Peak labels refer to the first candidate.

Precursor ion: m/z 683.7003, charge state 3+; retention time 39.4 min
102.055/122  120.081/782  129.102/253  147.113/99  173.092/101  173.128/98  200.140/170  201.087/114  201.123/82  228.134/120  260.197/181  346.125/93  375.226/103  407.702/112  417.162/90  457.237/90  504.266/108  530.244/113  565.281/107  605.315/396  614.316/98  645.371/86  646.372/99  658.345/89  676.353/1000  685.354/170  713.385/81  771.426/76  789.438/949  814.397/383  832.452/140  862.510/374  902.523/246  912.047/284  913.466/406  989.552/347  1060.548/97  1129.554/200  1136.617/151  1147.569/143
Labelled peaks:
147.113,y1 +K
260.197,y2 +L
375.226,y3 +D
504.266,y4 +E
605.315,y5 +T
676.353,y6 +A
789.438,y7 +L
902.523,y8 +I
989.552,y9 +S
1136.617,y10 +F
201.087,b2 +AE
685.354,b6
814.397,b7 +E
407.702,b7(2+)
913.466,b8 +V
457.237,b8(2+)
1147.569,b10 +FS
129.102,y1-H2O
658.345,y6-H2O
771.426,y7-H2O
1129.554,b10-H2O
565.281,b10-H2O(2+)
173.092,a2
173.128,int(SI-CO)
200.140,int(NL-CO)
201.123,int(SI)
228.134,int(NL)
346.125,int(TED)
417.162,int(ATED)
102.055,immonium E
120.081,immonium F
Top candidate: AEKENLEVFSILATEDLK, 0.99
Modified residues: none | Formula: C91H149N21O32 | Calculated monoisotopic mass: 2048.0678 Da | Matched intensity: 84% | Bonds covered: 13 of 17 | Stretches of unproven order: A1-E2, K3-L6

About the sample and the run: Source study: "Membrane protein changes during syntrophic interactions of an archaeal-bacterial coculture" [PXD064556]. The study covers Nitratidesulfovibrio vulgaris str. Hildenborough and Methanococcus maripaludis S2. Recorded for this sample: treatment: monoculture; material: whole cells; medium: CCMA medium, anaerobic, 37 °C; time: stationary phase. Peptides were generated by digestion with trypsin. Instrument: Orbitrap Exploris 480 (fragmentation by HCD).